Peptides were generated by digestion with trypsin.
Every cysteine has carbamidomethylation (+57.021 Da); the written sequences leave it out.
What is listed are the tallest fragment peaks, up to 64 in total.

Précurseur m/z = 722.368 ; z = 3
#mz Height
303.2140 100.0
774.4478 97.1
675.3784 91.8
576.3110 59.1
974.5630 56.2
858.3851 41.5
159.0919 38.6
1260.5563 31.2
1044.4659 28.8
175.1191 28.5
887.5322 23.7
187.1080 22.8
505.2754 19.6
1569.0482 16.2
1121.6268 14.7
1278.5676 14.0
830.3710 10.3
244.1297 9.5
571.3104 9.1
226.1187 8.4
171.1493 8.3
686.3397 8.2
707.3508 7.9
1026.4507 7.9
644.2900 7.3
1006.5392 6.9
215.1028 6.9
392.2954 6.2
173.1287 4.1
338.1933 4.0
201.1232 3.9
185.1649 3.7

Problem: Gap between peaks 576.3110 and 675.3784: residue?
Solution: The match is valine (V): gap 99.0674, residue mass 99.0684.

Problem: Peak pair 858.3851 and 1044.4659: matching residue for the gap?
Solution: The two peaks differ by 186.0808; this matches tryptophan (W), residue mass 186.0793.

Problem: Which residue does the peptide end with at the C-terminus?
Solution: It is arginine (R).

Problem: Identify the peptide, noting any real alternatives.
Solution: {"DVDKLN[Deamidated]GDWFSIVVASDKR": "near certain"}

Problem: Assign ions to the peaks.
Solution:
175.1191	y1
303.2140	y2
505.2754	y4
576.3110	y5
675.3784	y6
338.1933	y6++
774.4478	y7
887.5322	y8
974.5630	y9
1121.6268	y10
215.1028	b2
571.3104	b5
686.3397	b6
858.3851	b8
1044.4659	b9
1278.5676	b11
1026.4507	b9-H2O
1260.5563	b11-H2O
187.1080	a2
173.1287	internal-SI-CO
201.1232	internal-SI
244.1297	internal-DK
159.0919	imm(W)

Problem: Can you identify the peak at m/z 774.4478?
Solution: The ion at m/z 774.4478 is y7, corresponding to the last 7 residues (VVASDKR), charge 1+.

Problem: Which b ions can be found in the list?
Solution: b2, b5, b6, b8, b9 and b11.

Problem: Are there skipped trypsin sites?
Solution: Yes: after K4 and K18 (2 in all).